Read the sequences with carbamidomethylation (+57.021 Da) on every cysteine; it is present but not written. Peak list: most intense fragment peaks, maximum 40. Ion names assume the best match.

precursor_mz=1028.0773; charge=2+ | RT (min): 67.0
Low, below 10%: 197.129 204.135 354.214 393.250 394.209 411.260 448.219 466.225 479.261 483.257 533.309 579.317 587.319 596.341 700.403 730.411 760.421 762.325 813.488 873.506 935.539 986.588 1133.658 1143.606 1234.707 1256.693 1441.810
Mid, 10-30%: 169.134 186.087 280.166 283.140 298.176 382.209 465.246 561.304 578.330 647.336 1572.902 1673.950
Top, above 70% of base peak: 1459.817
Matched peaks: y_2 +GK at 204.135; y_7 at 647.336; y_8 +L at 760.421; y_9 +L at 873.506; y_10 +L at 986.588; y_11 +F at 1133.658; y_12 +T at 1234.707; y_14 +PQ at 1459.817; y_14++ at 730.411; y_15 +L at 1572.902; y_16 +T at 1673.950; y_18++ +PV at 935.539; b_2 +AN at 186.087; b_3 +P at 283.140; b_4 +V at 382.209; b_5 +T at 483.257; b_6 +L at 596.341; y_14-H2O at 1441.810; b_5-H2O at 465.246; b_5-NH3 at 466.225; b_6-H2O at 578.330; b_6-NH3 at 579.317; a_4 at 354.214; PV-CO internal at 169.134; PV internal at 197.129; PVT-H2O internal at 280.166; PVT internal at 298.176; PVTL internal at 411.260; PQTFL internal at 587.319; PQTFLL internal at 700.403
Candidate sequences:
- ANPVTLPQTFLLLGSGELGK - 99%
PTMs: none
Monoisotopic mass: 2054.1412 Da
Precursor error: -0.6 ppm
Explained intensity: 88%
Backbone bonds with an ion: 12 of 19
Precursor neutral mass: 2054.140 Da
Order not fixed by the main ion series: A1-N2, P7-Q8, G14-L18, G19-K20

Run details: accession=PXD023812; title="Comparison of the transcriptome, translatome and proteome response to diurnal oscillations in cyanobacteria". The sample was sourced from Synechocystis sp. PCC 6803 substr. GT-I. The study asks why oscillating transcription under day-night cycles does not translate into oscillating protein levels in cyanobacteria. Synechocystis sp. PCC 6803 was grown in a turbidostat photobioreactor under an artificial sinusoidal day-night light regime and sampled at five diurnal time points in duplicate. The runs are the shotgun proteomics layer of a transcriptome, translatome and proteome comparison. Conditions of this sample: strain: PCC 6803 substrain GT-I; material: cells; medium: BG-11; setting: turbidostat photobioreactor, artificial day-night light regime, 7% CO2. Peptides were generated by digestion with trypsin. Fragmentation by HCD; spectra measured on Q Exactive HF.